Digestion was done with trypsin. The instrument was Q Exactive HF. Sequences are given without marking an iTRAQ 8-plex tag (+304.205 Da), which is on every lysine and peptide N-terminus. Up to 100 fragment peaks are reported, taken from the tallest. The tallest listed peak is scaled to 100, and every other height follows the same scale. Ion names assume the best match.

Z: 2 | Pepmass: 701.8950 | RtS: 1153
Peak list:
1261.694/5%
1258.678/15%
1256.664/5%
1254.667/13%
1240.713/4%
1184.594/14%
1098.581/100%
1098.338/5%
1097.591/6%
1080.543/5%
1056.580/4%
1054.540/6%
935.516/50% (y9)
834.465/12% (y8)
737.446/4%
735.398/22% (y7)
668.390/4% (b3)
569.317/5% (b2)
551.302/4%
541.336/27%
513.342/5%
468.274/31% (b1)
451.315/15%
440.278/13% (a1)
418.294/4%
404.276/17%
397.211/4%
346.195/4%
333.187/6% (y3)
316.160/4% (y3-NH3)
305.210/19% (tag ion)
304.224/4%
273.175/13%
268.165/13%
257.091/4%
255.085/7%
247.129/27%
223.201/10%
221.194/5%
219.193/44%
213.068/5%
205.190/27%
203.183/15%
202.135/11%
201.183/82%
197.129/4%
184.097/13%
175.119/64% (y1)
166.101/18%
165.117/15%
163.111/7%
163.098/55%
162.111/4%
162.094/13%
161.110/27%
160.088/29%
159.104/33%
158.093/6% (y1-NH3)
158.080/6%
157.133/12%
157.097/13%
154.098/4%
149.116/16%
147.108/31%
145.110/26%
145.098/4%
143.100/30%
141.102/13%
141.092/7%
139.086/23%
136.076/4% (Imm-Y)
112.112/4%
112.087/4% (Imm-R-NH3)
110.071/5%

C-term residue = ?
The residue is arginine (R).

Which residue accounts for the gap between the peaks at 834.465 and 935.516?
The gap amounts to 101.051; the matching residue is threonine (T) at residue mass 101.048.

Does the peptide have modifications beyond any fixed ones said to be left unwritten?
No reportable modification.

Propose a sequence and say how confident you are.
YTVSTTLSAR
P(correct): 99%

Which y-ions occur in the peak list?
y1, y3, y7, y8 and y9.

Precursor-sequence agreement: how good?
The m/z calculates to 701.8958, so the error is -1.1 ppm.

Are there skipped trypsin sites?
Count: 0.